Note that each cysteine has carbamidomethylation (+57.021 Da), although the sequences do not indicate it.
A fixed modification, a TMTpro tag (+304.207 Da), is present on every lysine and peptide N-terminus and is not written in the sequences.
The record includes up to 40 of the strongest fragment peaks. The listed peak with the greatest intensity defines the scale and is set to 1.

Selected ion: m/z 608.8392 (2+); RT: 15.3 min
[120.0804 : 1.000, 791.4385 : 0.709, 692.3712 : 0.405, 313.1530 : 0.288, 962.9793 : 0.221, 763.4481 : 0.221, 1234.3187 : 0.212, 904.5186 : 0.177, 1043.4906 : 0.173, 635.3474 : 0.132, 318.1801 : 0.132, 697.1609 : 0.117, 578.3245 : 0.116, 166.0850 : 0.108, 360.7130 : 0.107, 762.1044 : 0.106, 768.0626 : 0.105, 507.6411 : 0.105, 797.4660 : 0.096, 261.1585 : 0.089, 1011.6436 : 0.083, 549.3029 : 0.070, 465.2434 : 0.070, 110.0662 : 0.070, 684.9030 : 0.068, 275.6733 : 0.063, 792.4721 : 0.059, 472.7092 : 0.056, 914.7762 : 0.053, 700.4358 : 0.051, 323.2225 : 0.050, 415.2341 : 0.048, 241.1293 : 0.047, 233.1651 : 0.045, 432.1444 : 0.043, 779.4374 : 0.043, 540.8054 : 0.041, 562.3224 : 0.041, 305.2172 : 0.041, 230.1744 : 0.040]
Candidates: {"CIGGVIFF": "secure, 99%"}
Elemental formula: C52[13C]7H90N10[15N]2O13S
Mass error: -0.7 ppm
Matched intensity: 55%
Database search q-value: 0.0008
Measured neutral mass: 1215.664 Da
Stretches of unproven order: none
Interpreted peaks:
m/z 120.08: Imm-F
m/z 166.09: y1
m/z 233.17: int. IF-CO
m/z 261.16: int. IF
m/z 313.15: y2
m/z 465.24: b1
m/z 578.32: b2
m/z 635.35: b3
m/z 692.37: b4
m/z 791.44: b5
m/z 904.52: b6

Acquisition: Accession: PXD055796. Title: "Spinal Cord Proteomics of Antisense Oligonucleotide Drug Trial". Species of origin: Homo sapiens. Sample conditions: run type: fraction series; material: spinal cord tissue; extract: high-pH reversed-phase peptide fraction; fraction: 23. Enzymatic digestion was performed using trypsin. Fragmentation by HCD; spectra measured on Orbitrap Astral.